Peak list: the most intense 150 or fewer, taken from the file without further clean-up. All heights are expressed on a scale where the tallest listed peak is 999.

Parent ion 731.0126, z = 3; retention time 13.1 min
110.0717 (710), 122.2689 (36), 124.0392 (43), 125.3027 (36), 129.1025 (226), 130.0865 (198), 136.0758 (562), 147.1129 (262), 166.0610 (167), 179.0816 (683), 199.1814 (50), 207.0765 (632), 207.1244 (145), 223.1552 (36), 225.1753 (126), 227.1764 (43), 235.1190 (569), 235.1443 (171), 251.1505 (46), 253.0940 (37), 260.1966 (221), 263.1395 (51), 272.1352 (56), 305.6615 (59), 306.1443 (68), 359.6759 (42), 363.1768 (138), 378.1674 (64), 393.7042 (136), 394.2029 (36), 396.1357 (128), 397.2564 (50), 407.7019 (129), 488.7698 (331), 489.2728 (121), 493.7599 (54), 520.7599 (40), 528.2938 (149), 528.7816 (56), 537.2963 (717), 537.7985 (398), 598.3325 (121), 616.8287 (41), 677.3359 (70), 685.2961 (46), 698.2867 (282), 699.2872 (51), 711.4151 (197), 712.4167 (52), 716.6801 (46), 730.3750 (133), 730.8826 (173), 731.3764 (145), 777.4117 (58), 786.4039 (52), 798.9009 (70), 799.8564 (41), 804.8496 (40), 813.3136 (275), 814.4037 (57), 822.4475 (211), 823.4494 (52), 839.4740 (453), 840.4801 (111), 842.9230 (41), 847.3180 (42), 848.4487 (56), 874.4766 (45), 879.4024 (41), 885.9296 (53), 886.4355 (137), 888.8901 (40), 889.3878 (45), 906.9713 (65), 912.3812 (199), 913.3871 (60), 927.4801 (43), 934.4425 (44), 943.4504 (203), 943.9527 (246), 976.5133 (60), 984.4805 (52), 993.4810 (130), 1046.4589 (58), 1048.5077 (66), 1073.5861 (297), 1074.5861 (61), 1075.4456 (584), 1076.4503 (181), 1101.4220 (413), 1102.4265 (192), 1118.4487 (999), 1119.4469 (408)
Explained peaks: 147.1129 y1, 260.1966 y2, 397.2564 y3, 598.3325 y5, 711.4151 y6, 839.4740 y7, 488.7698 y8^2, 1073.5861 y9, 537.2963 y9^2, 798.9009 y13^2, 885.9296 y15^2, 943.4504 y16^2, 207.0765 b1, 306.1443 b2, 847.3180 b7, 1118.4487 b9, 129.1025 y1-H2O, 130.0865 y1-NH3, 822.4475 y7-NH3, 528.2938 y9-H2O^2, 528.7816 y9-NH3^2, 934.4425 y16-H2O^2, 1101.4220 b9-NH3, 888.8901 b15-H2O^2, 179.0816 a1, 207.1244 PH-CO internal, 223.1552 HL-CO internal, 235.1190 PH internal, 251.1505 HL internal, 253.0940 HD internal, 272.1352 DR internal, 363.1768 PHQ internal, 677.3359 PHQLNS internal, 110.0717 H immonium, 136.0758 Y immonium, 489.2728 y8^2 M+1, 537.7985 y9^2 M+1, 712.4167 y6 M+1, 823.4494 y7-NH3 M+1, 840.4801 y7 M+1, 889.3878 b15-H2O^2 M+1, 943.9527 y16^2 M+1, 1074.5861 y9 M+1, 1102.4265 b9-NH3 M+1, 1119.4469 b9 M+1
Rank 1: [+43.0058]-YVDSSHDRDPHQLNSHLK (highly likely)
Elemental formula: C92H139N31O32
Monoisotopic mass: 2190.0202 Da
Mass error: -1.9 ppm
Matched intensity: 70%
Backbone bonds with an ion: 13 of 17
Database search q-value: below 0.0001

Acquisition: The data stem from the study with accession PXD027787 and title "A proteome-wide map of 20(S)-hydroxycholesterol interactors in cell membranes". Species of origin: Mus musculus. The sample: strain: NIH3T3; material: cell lysate; extract: biotinylated 20(S)-hydroxycholesterol probe pulldown. Digestion: trypsin. Precursor fragmentation: HCD.